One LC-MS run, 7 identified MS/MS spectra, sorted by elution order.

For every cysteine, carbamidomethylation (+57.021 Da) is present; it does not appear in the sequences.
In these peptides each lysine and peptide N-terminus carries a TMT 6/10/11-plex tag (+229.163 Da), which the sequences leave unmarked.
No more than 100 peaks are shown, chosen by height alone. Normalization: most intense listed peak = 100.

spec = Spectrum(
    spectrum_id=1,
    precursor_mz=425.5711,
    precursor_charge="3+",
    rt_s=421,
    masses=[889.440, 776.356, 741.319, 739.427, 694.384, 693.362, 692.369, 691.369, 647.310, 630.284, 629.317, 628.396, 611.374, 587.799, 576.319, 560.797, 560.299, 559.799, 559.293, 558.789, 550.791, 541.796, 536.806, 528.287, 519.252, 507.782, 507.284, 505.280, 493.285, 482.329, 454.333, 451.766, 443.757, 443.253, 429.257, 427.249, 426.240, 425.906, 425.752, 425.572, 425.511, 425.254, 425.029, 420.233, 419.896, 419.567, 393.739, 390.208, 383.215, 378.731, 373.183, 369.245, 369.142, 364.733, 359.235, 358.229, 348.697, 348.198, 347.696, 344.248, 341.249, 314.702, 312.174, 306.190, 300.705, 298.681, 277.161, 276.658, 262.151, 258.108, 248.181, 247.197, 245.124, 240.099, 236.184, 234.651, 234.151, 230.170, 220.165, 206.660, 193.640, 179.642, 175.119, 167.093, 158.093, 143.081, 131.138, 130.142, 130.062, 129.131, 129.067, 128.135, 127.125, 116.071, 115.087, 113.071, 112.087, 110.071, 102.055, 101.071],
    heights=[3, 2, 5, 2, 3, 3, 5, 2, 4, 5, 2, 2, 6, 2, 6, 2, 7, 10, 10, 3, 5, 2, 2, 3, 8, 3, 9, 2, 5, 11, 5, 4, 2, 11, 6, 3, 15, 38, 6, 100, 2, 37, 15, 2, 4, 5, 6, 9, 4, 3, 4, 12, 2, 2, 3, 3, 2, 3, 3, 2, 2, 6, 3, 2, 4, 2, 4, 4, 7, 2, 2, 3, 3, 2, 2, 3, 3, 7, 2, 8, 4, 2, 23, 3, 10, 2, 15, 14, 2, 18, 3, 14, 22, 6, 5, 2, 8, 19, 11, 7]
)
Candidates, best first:
#1 RLEQEQSR, probability 99%
PTMs: only the fixed ones; Monoisotopic mass: 1273.6942 Da; Error: -2.1 ppm; From protein: KN motif and ankyrin repeat domains 3 (KANK3, A0A8V1AIP0); Protein's organism: Gallus gallus
Fragment ions:
175.119 → y1
262.151 → y2
390.208 → y3
519.252 → y4
647.310 → y5
776.356 → y6
889.440 → y7
193.640 → b1++
628.396 → b3
314.702 → b3++
378.731 → b4++
443.253 → b5++
507.284 → b6++
158.093 → y1-NH3
245.124 → y2-NH3
373.183 → y3-NH3
630.284 → y5-NH3
482.329 → b2-NH3
611.374 → b3-NH3
306.190 → b3-NH3++
739.427 → b4-NH3
541.796 → b7-H2O++
419.567 → parent-H2O+++
425.572 → parent+++
101.071 → immonium Q
102.055 → immonium E
112.087 → immonium R-NH3
230.170 → cleaved tag
127.125 → reporter
128.135 → reporter
129.131 → reporter
130.142 → reporter
131.138 → reporter
425.906 → parent+++ iso1
426.240 → parent+++ iso2
443.757 → b5++ iso1
507.782 → b6++ iso1

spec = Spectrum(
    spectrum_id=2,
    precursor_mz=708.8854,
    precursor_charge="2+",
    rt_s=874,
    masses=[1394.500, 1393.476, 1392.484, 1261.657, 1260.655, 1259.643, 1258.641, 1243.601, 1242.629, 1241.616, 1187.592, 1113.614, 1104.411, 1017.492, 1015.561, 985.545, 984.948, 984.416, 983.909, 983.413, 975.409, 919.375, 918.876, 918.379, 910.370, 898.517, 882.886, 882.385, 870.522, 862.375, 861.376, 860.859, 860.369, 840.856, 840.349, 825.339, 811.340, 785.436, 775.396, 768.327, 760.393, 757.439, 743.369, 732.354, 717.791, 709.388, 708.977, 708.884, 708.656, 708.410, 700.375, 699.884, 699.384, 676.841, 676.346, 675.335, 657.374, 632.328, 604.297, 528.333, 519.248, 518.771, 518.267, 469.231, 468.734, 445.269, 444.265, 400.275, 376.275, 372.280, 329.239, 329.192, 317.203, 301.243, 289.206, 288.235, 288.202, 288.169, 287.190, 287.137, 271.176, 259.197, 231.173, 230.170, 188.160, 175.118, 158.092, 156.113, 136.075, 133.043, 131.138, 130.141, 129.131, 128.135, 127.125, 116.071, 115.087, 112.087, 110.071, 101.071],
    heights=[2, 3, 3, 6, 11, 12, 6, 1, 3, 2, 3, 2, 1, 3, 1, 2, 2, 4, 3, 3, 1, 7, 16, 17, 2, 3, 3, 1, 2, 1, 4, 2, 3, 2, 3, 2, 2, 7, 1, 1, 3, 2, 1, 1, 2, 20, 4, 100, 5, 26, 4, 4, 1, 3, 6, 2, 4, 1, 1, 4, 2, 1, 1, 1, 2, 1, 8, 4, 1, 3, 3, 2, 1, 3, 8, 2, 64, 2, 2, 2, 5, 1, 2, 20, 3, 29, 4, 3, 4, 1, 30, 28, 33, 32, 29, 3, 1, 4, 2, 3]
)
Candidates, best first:
#1 GLQEQLSQER, probability 99%
PTMs: only the fixed ones; Monoisotopic mass: 1415.7571 Da; Error: -0.6 ppm; From protein: Microtubule crosslinking factor 2 (SOGA1, A0A8V0ZVA0); Protein's organism: Gallus gallus
Fragment ions:
175.118 → y1
519.248 → y4
632.328 → y5
760.393 → y6
1017.492 → y8
287.190 → b1
400.275 → b2
528.333 → b3
657.374 → b4
785.436 → b5
898.517 → b6
985.545 → b7
1113.614 → b8
158.092 → y1-NH3
287.137 → y2-NH3
743.369 → y6-NH3
259.197 → a1
372.280 → a2
757.439 → a5
870.522 → a6
699.884 → parent-H2O++
700.375 → parent-NH3++
708.884 → parent++
101.071 → immonium Q
112.087 → immonium R-NH3
230.170 → cleaved tag
127.125 → reporter
128.135 → reporter
129.131 → reporter
130.141 → reporter
131.138 → reporter
231.173 → cleaved tag iso1
709.388 → parent++ iso1

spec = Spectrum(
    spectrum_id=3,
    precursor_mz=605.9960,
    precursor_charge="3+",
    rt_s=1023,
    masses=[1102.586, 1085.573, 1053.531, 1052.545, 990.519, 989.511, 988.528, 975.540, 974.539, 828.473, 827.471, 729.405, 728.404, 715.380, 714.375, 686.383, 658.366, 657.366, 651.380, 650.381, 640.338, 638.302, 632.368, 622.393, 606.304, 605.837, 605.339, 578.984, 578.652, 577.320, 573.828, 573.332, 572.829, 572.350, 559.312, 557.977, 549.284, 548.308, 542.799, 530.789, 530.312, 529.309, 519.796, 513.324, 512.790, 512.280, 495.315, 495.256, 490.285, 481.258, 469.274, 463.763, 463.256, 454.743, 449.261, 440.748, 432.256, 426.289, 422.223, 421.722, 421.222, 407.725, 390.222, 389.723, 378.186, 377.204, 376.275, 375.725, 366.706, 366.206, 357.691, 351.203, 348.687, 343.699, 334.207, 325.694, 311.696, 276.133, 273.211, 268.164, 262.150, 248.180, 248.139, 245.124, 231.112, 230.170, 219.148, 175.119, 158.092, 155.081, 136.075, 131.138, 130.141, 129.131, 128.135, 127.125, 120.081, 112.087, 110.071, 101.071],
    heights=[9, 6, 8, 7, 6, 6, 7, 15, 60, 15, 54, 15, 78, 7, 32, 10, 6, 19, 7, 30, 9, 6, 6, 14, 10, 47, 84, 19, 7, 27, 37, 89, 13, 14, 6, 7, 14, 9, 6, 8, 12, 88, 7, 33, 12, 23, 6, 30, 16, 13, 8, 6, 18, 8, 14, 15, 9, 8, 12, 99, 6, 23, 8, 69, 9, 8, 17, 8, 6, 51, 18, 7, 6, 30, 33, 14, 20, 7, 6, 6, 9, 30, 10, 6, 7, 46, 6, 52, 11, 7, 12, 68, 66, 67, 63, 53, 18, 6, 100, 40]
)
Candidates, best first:
#1 M[Oxidation]LSHQFVAQPGLSR, probability 99%
PTMs: oxidation on M1; Monoisotopic mass: 1814.9664 Da; Error: -0.1 ppm; From protein: Mitogen-activated protein kinase kinase kinase kinase (LOC107055388, A0A8V0Y9Q1); Protein's organism: Gallus gallus
Fragment ions:
175.119 → y1
262.150 → y2
432.256 → y4
529.309 → y5
657.366 → y6
728.404 → y7
827.471 → y8
974.539 → y9
377.204 → b1
490.285 → b2
577.320 → b3
714.375 → b4
357.691 → b4++
421.722 → b5++
989.511 → b6
495.256 → b6++
158.092 → y1-NH3
245.124 → y2-NH3
512.280 → y5-NH3
640.338 → y6-NH3
1085.573 → y10-NH3
542.799 → y10-H2O++
426.289 → b2-CH4SO
513.324 → b3-CH4SO
559.312 → b3-H2O
650.381 → b4-CH4SO
348.687 → b4-H2O++
686.383 → a4
155.081 → int. PG
248.139 → int. QF-CO
268.164 → int. PGL
276.133 → int. QF
101.071 → immonium Q
110.071 → immonium H
112.087 → immonium R-NH3
120.081 → immonium F
230.170 → cleaved tag
127.125 → reporter
128.135 → reporter
129.131 → reporter
130.141 → reporter
131.138 → reporter
422.223 → b5++ iso1
530.312 → y5 iso1
651.380 → b4-CH4SO iso1
658.366 → y6 iso1
715.380 → b4 iso1
729.405 → y7 iso1
828.473 → y8 iso1
975.540 → y9 iso1
990.519 → b6 iso1

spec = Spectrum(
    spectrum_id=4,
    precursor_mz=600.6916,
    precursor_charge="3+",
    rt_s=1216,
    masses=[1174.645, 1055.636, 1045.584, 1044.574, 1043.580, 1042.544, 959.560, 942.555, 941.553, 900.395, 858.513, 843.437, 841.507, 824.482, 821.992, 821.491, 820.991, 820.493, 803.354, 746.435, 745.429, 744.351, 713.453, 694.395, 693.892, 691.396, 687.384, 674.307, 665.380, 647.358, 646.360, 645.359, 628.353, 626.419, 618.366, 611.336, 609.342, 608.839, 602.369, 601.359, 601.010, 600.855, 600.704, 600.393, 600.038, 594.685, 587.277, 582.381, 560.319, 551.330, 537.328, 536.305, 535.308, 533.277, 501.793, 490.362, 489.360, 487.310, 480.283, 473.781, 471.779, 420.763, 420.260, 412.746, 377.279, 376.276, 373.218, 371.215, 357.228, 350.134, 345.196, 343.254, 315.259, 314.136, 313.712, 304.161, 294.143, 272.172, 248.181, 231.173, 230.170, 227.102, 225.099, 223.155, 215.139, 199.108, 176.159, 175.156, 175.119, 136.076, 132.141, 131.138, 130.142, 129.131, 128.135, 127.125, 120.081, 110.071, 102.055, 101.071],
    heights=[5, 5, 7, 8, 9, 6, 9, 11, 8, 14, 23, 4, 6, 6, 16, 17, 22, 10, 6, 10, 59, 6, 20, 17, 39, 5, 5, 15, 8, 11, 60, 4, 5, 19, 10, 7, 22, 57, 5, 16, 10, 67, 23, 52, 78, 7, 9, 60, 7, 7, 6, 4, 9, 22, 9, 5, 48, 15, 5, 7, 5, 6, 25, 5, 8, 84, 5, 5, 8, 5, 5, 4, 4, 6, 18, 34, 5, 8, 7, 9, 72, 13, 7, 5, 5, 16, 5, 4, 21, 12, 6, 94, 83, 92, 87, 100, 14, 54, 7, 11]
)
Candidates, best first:
#1 DTSIVLTQSHIK, probability 99%
PTMs: only the fixed ones; Monoisotopic mass: 1799.0558 Da; Error: -1.6 ppm; From protein: Cyclin-dependent kinase 7 (CDK7, A0A8V0Y2I5); Protein's organism: Gallus gallus
Fragment ions:
376.276 → y1
489.360 → y2
626.419 → y3
313.712 → y3++
713.453 → y4
357.228 → y4++
841.507 → y5
942.555 → y6
471.779 → y6++
1055.636 → y7
345.196 → b1
533.277 → b3
646.360 → b4
745.429 → b5
858.513 → b6
959.560 → b7
1174.645 → b9
824.482 → y5-NH3
412.746 → y5-NH3++
628.353 → b4-H2O
941.553 → b7-H2O
618.366 → a4
594.685 → parent-H2O+++
215.139 → int. LT
225.099 → int. SH
101.071 → immonium Q
110.071 → immonium H
230.170 → cleaved tag
127.125 → reporter
128.135 → reporter
129.131 → reporter
130.142 → reporter
131.138 → reporter
132.141 → reporter iso1
231.173 → cleaved tag iso1
377.279 → y1 iso1
490.362 → y2 iso1
647.358 → b4 iso1
746.435 → b5 iso1

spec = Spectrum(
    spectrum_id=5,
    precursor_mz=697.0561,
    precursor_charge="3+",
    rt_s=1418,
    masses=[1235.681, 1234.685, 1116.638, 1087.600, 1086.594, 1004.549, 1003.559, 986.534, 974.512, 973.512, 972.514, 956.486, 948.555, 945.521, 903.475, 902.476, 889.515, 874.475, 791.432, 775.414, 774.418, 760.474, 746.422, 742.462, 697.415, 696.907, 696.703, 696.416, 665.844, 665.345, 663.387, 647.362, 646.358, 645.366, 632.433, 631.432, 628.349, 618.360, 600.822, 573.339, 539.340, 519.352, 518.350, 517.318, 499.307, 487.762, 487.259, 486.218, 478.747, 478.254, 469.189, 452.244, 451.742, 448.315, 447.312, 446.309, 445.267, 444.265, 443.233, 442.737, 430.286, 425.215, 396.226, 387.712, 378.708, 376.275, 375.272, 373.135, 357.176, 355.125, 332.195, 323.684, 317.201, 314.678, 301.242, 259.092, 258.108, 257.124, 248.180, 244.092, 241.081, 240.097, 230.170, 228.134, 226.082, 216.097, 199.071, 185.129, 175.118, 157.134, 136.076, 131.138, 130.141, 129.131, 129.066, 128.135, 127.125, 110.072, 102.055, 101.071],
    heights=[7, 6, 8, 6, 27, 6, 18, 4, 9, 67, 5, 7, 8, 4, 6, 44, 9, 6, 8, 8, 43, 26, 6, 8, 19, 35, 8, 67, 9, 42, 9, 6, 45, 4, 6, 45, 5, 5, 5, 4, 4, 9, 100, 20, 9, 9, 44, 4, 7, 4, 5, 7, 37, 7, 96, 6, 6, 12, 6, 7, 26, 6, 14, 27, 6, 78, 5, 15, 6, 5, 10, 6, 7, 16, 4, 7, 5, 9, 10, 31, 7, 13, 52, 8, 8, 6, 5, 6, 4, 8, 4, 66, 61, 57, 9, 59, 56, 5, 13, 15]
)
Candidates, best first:
#1 SISEQQALNEELAAK, probability 99%
PTMs: only the fixed ones; Monoisotopic mass: 2088.1468 Da; Error: -0.2 ppm; From protein: Microtubule actin crosslinking factor 1 (MACF1, A0A8V0Z4R2); Protein's organism: Gallus gallus
Fragment ions:
376.275 → y1
447.312 → y2
518.350 → y3
631.432 → y4
760.474 → y5
889.515 → y6
1003.559 → y7
1116.638 → y8
317.201 → b1
430.286 → b2
517.318 → b3
646.358 → b4
774.418 → b5
902.476 → b6
973.512 → b7
1086.594 → b8
742.462 → y5-H2O
986.534 → y7-NH3
499.307 → b3-H2O
628.349 → b4-H2O
956.486 → b7-NH3
746.422 → a5
874.475 → a6
945.521 → a7
157.134 → int. AL-CO
185.129 → int. AL
216.097 → int. NE-CO
226.082 → int. NE-H2O
228.134 → int. LN
240.097 → int. EQ-H2O
241.081 → int. EE-H2O
244.092 → int. NE
257.124 → int. QQ
258.108 → int. EQ
259.092 → int. EE
355.125 → int. NEE-H2O
357.176 → int. LNE
373.135 → int. NEE
486.218 → int. LNEE
101.071 → immonium Q
102.055 → immonium E
230.170 → cleaved tag
127.125 → reporter
128.135 → reporter
129.131 → reporter
130.141 → reporter
131.138 → reporter
448.315 → y2 iso1
519.352 → y3 iso1
632.433 → y4 iso1
647.362 → b4 iso1
903.475 → b6 iso1
974.512 → b7 iso1
1087.600 → b8 iso1

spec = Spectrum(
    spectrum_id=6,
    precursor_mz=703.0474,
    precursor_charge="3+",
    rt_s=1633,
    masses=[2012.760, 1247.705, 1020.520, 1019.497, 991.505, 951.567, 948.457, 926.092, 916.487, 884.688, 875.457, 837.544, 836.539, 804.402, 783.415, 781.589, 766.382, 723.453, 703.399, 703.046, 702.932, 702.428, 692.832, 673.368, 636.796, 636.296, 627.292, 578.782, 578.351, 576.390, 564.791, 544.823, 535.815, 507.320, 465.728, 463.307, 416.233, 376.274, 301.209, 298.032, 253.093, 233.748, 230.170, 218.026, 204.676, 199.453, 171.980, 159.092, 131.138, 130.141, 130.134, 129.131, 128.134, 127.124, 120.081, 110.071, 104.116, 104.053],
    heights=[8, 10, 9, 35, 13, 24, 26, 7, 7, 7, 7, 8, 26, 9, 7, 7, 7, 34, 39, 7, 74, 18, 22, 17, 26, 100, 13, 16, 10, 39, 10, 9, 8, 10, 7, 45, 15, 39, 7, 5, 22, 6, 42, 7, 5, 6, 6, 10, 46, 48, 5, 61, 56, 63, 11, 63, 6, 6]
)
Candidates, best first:
#1 ADLSGMSGAHDLFLSK, probability 99%
PTMs: only the fixed ones; Monoisotopic mass: 2106.1185 Da; Error: +0.9 ppm; From protein: Serpin family B member 1 (SERPINB1, A0A8V0YIQ5); Protein's organism: Gallus gallus
Fragment ions:
376.274 → y1
463.307 → y2
576.390 → y3
723.453 → y4
836.539 → y5
951.567 → y6
544.823 → y7++
301.209 → b1
416.233 → b2
673.368 → b5
804.402 → b6
948.457 → b8
1019.497 → b9
578.782 → b10++
636.296 → b11++
692.832 → b12++
766.382 → b13++
535.815 → y7-H2O++
627.292 → b11-H2O++
991.505 → a9
703.046 → parent+++
253.093 → int. HD
104.053 → immonium M
110.071 → immonium H
120.081 → immonium F
230.170 → cleaved tag
127.124 → reporter
128.134 → reporter
129.131 → reporter
130.134 → reporter
130.141 → reporter
131.138 → reporter
636.796 → b11++ iso1
837.544 → y5 iso1

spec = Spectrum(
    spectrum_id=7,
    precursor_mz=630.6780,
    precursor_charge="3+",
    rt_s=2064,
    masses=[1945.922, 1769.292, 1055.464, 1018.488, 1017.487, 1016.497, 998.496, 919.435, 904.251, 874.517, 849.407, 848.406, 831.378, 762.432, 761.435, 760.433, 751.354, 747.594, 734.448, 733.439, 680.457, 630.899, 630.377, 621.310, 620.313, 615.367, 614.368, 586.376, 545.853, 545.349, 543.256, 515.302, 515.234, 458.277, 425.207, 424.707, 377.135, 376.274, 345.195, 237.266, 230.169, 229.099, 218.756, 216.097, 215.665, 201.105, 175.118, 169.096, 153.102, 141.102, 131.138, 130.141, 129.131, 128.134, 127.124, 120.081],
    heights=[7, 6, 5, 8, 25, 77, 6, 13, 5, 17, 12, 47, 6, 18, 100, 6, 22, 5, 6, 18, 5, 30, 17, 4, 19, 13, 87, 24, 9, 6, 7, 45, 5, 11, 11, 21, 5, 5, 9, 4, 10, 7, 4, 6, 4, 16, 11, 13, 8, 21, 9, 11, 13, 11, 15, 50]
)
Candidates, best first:
#1 DLGVFIPAPMSQVMR, probability 99%
PTMs: only the fixed ones; Monoisotopic mass: 1889.0106 Da; Error: +0.8 ppm
Fragment ions:
175.118 → y1
620.313 → y5
751.354 → y6
848.406 → y7
424.707 → y7++
1016.497 → y9
345.195 → b1
458.277 → b2
515.302 → b3
614.368 → b4
761.435 → b5
874.517 → b6
831.378 → y7-NH3
586.376 → a4
733.439 → a5
141.102 → int. PA-CO
169.096 → int. PA
201.105 → int. PM-CO
216.097 → int. SQ
229.099 → int. PM
543.256 → int. PMSQV
120.081 → immonium F
230.169 → cleaved tag
127.124 → reporter
128.134 → reporter
129.131 → reporter
130.141 → reporter
131.138 → reporter
425.207 → y7++ iso1
615.367 → b4 iso1
734.448 → a5 iso1
762.432 → b5 iso1
849.407 → y7 iso1

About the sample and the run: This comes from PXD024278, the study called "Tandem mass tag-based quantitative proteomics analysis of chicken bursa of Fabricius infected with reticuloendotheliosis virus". Origin (species): Gallus gallus. Sample details: strain: specific-pathogen-free chicken; material: bursa of Fabricius; fraction: 5. Proteins were subjected to digestion with trypsin. Spectra were recorded on Q Exactive Plus using HCD fragmentation.